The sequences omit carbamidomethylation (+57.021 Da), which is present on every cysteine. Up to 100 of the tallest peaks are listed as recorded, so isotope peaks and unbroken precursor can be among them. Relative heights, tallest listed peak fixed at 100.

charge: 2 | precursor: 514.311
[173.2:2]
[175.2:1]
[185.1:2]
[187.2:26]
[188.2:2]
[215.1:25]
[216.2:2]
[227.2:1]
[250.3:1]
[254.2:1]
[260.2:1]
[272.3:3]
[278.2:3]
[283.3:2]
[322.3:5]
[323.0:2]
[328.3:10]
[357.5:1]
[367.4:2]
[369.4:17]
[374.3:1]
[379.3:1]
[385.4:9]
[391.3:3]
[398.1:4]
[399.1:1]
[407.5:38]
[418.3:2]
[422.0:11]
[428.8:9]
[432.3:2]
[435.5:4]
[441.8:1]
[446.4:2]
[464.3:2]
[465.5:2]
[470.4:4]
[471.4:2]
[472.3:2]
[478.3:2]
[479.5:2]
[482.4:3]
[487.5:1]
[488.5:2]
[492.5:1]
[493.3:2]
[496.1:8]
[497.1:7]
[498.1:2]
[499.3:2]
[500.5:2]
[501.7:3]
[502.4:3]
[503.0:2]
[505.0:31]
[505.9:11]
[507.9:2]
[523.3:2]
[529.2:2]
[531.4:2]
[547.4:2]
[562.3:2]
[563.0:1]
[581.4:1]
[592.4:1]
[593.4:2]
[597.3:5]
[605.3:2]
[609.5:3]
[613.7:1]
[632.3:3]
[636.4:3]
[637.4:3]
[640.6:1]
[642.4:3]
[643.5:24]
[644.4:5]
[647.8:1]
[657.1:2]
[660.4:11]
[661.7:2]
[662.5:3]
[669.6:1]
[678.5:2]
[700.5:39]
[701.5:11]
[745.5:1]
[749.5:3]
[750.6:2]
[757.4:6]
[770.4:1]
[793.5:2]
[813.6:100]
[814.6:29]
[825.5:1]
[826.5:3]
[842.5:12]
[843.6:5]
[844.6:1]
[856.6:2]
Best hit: TILGPTANIK
How sure: 99%
Mods: none | Elemental formula: C46H82N12O14 | Calculated mass: 1026.6073 Da | Explained intensity: 60% | Bonds covered: 4 of 9 | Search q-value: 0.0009 | Precursor neutral mass: 1026.607 Da | Residues the ladder does not order: T1-I2, T6-K10
Fragment annotation: y6 at 643.5, y6^2 at 322.3, y7 at 700.5, y8 at 813.6, y8^2 at 407.5, b2 at 215.1, b3 at 328.3, b4 at 385.4, b5 at 482.4, b4-H2O at 367.4, b5-H2O at 464.3, b7-H2O at 636.4, a2 at 187.2, prec-H2O^2 at 505.0, y6 iso1 at 644.4, y7 iso1 at 701.5, y8 iso1 at 814.6

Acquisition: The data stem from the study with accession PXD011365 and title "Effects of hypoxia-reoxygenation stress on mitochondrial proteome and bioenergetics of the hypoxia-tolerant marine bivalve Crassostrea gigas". Taxon: Magallana gigas. Sample conditions: material: gill mitochondria; extract: phosphoprotein-enriched mitochondrial proteins. Peptides were produced with trypsin as the protease. The fragment scans are low resolution (about ±0.5 m/z).